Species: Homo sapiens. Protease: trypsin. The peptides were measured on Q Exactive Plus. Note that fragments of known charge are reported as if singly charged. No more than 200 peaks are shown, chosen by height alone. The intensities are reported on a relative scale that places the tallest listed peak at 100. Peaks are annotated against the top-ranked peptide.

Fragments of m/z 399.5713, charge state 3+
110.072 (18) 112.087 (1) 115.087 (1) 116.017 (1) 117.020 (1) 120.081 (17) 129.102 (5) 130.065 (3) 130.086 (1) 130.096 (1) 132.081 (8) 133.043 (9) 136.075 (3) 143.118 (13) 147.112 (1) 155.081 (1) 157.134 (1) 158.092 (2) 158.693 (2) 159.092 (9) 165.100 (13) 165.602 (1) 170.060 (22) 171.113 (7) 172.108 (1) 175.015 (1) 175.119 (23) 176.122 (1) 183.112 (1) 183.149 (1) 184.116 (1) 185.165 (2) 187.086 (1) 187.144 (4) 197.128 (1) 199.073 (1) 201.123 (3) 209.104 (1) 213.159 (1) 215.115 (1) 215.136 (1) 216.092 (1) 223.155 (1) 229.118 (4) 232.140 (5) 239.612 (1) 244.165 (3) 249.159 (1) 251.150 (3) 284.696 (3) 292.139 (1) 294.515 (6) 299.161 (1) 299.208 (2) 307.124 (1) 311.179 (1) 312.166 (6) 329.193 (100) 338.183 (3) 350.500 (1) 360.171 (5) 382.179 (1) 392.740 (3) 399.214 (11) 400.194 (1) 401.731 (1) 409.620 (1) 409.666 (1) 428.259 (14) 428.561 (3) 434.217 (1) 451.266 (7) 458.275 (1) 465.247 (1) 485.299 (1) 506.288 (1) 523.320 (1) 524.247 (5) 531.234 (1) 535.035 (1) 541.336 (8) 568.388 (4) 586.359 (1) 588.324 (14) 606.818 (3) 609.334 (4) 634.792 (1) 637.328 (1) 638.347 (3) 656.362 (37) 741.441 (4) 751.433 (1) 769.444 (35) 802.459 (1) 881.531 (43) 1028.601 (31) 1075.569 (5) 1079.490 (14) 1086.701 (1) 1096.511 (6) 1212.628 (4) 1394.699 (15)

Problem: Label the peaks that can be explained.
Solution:
  112.087 immonium R-NH3
  143.118 int. AV-CO
  155.081 int. PG
  158.092 y1-NH3
  165.100 y3^2+
  165.602 y3^2+ isotope
  171.113 int. AV
  175.119 y1
  176.122 y1 isotope
  183.112 b2-NH3
  185.165 int. LV-CO
  197.128 int. VP
  201.123 int. VE-CO
  213.159 int. LV
  215.115 y2-NH3
  229.118 int. VE
  232.140 y2
  299.208 b3
  312.166 y3-NH3
  329.193 y3
  523.320 b5-H2O
  541.336 b5
  638.347 b6-H2O
  656.362 b6
  751.433 b7-H2O
  769.444 b7

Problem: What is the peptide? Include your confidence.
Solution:
* KAVELDLVPGR [almost certain, 98%]

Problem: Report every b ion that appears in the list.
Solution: b3, b5, b6 and b7.

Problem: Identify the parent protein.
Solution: Transcription initiation factor IIB (GTF2B, Q00403), residues 238 to 248.